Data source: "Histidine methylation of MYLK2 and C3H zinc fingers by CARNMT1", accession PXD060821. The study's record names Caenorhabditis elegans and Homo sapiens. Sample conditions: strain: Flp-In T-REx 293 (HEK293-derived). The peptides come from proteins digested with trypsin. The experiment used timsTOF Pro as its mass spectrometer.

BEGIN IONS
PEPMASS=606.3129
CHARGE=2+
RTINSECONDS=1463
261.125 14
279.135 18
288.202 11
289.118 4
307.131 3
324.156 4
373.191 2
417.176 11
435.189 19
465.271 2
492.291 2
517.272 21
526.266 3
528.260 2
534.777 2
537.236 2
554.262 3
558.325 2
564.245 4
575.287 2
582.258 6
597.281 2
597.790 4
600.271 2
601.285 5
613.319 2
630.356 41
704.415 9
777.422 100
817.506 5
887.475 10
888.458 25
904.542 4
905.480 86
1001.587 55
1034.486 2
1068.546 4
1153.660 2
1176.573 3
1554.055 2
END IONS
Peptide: [Acetyl]-TYQFLNDIR
Match confidence: likely, 75%
Alternatives: none
Labelled peaks:
279.135: a2
288.202: y2
289.118: b2-H2O
307.131: b2
417.176: b3-H2O
435.189: b3
517.272: y4
526.266: y8-NH3++
534.777: y8++
554.262: a4
564.245: b4-H2O
582.258: b4
597.790: precursor-NH3++
613.319: y5-NH3
630.356: y5
777.422: y6
887.475: y7-H2O
888.458: y7-NH3
905.480: y7
1068.546: y8